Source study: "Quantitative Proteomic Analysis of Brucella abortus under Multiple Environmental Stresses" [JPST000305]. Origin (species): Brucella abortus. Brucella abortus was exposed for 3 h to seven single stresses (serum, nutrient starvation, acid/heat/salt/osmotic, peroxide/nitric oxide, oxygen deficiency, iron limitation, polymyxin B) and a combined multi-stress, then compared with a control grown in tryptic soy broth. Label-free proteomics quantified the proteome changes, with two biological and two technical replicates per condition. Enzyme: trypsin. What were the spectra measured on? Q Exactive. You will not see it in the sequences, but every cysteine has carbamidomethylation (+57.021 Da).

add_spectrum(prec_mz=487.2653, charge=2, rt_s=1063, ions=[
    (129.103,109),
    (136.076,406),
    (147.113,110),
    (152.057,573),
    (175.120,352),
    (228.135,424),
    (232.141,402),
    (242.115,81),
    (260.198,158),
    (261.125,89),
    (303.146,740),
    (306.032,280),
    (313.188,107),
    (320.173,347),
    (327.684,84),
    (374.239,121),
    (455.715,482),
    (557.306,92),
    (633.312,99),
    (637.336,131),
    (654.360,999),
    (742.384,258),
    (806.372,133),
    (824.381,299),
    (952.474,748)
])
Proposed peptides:
1. YRPPVEGR | 0.98
Mods: none
Monoisotopic mass: 972.5141 Da
Backbone bonds with an ion: 4 of 7
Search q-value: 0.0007
Protein: propionyl-CoA carboxylase (pccA, Q57CV2)
Residues: 358-365
Species: Brucella abortus
Order not shown by the fragments: Y1-R2, P4-E6
Peak labels:
* 136.08 = immonium Y
* 175.12 = y1
* 232.14 = y2
* 303.15 = b2-NH3
* 320.17 = b2
* 327.68 = y6 2+
* 557.31 = y5
* 637.34 = y6-NH3
* 654.36 = y6
* 742.38 = b6